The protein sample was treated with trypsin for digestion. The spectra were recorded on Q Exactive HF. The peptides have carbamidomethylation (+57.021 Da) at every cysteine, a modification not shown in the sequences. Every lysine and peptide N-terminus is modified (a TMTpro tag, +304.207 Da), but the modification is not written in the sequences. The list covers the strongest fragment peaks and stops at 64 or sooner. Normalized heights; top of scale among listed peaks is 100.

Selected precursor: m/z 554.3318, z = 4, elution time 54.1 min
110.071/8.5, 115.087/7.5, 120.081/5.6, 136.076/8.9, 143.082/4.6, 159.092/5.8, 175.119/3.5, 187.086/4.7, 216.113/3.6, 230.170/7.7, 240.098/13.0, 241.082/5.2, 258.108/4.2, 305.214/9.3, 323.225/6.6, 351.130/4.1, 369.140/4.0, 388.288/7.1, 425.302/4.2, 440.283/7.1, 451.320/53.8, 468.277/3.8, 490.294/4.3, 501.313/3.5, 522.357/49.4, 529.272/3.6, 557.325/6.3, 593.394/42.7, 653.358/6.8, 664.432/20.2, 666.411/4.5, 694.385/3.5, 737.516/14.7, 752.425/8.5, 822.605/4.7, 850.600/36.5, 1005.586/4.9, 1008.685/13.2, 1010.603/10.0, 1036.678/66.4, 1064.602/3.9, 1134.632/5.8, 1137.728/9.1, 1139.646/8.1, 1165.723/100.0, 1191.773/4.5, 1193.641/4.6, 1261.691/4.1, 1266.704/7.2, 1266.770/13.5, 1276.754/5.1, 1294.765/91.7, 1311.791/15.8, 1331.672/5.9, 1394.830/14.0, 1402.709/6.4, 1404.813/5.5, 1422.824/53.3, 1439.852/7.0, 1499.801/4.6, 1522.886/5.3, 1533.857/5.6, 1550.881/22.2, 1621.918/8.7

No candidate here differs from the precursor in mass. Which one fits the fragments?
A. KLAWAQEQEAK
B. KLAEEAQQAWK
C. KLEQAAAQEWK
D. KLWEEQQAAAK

D, KLWEEQQAAAK. For the b and y ions, the match counts are 4 for A, 3 for B, 3 for C and 12 for D.

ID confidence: 0.99
Peak assignments: internal AA-CO (115.087), internal AA (143.082), Imm-W (159.092), internal EQ-H2O (240.098), internal EQ (258.108), whole tag (305.214), y1 (451.320), y2 (522.357), y3 (593.394), y4 (664.432), b1 (737.516), a2 (822.605), b2 (850.600), a3 (1008.685), b3 (1036.678), a4 (1137.728), b4 (1165.723), a5 (1266.770), b5-H2O (1276.754), b5 (1294.765), a6 (1394.830), b6-H2O (1404.813), b6 (1422.824), a7 (1522.886), b7-NH3 (1533.857), b7 (1550.881), b8 (1621.918)